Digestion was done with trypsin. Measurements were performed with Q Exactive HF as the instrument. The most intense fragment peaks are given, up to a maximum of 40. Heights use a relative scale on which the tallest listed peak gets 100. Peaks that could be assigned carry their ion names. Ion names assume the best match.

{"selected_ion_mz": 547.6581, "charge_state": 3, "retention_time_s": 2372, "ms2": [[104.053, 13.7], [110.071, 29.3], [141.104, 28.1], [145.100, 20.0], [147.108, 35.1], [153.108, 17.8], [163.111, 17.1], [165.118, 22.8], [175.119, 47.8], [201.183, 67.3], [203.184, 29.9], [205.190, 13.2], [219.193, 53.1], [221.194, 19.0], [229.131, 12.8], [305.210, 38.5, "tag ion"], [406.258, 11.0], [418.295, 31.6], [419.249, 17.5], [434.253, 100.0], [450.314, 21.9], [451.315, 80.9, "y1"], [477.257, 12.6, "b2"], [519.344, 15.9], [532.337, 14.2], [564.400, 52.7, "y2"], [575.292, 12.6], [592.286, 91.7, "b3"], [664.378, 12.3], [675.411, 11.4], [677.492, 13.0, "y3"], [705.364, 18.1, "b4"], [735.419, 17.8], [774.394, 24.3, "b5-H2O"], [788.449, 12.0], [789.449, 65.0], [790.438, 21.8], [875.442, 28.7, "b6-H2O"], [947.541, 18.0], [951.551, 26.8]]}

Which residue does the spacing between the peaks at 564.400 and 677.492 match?
Between the peaks lies a gap of 113.092, matching leucine or isoleucine (L/I), for which the residue mass is 113.084.

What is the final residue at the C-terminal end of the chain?
It is lysine (K).

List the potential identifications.
[+304.2054]-GDDLSTAILK[+304.2054] (confident, 99%)

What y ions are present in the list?
y1, y2 and y3.

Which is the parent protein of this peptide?
Transitional endoplasmic reticulum ATPase (A0A8C2QVM3), residues 594 to 603; the same sequence is also encoded elsewhere (other genes: 6).

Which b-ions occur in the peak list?
b2, b3 and b4.

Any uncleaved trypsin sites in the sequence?
Missed sites: 0.